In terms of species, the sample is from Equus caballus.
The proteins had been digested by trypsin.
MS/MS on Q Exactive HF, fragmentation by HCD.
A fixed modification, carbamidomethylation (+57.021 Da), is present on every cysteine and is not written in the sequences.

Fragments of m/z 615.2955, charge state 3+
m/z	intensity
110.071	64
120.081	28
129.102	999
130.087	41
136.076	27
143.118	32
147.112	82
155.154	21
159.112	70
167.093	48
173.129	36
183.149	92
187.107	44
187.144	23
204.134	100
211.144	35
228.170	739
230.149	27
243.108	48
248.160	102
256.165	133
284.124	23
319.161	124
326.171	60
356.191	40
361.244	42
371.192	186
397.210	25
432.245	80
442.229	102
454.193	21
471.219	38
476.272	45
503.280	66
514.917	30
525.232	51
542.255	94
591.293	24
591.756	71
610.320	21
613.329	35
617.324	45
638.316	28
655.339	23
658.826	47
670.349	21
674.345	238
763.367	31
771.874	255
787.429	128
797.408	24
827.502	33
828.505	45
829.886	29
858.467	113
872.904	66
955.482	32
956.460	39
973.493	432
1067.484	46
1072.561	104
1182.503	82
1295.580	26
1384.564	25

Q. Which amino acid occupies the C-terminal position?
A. Lysine [K].

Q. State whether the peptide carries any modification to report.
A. None to report.

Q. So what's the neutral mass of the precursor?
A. It comes to 1842.865 Da, via (m/z − 1.00728) × 3.

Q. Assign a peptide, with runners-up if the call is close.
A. VSDPESYRGYVDDLTK
Estimated confidence: confident, 99%

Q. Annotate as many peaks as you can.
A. 129.102 y1-H2O; 130.087 y1-NH3; 136.076 immonium Y; 147.112 y1; 159.112 a2; 187.107 b2; 230.149 y2-H2O; 248.160 y2; 284.124 b3-H2O; 361.244 y3; 476.272 y4; 514.917 y13+++; 591.293 y5; 658.826 y11++; 763.367 y13-NH3++; 771.874 y13++; 872.904 y15++